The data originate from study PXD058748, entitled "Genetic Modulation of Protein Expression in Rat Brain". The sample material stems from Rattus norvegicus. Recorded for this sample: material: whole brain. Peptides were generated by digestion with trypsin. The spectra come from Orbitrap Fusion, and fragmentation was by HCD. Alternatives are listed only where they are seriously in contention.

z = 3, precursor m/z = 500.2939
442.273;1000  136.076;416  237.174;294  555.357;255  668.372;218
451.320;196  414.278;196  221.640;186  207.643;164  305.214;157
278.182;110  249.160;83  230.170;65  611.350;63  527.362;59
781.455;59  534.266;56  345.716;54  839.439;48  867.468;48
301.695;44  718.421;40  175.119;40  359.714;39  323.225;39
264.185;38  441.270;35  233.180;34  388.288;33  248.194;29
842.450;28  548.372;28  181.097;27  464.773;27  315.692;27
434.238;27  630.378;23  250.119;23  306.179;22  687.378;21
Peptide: [TMTpro]-HIYLGC[Carbamidomethyl]K[TMTpro], near certain
Elemental formula: C56[13C]14H113N13[15N]4O16S | Theoretical neutral mass: 1497.8623 Da | Mass error: -1.6 ppm | Protein match: EFR3 homolog A (Efr3a, A0ABK0LXL3) | Residues: 558-564 | Protein's organism: Rattus norvegicus | Observed mass: 1497.860 Da | Order taken from the database: none
Peak annotations: 136.08 Y immonium | 221.64 b1²⁺ | 278.18 b2²⁺ | 305.21 cleaved tag | 306.18 y2²⁺ | 359.71 b3²⁺ | 414.28 a1 | 442.27 b1 | 451.32 y1 | 527.36 a2 | 555.36 b2 | 611.35 y2 | 668.37 y3 | 718.42 b3 | 781.46 y4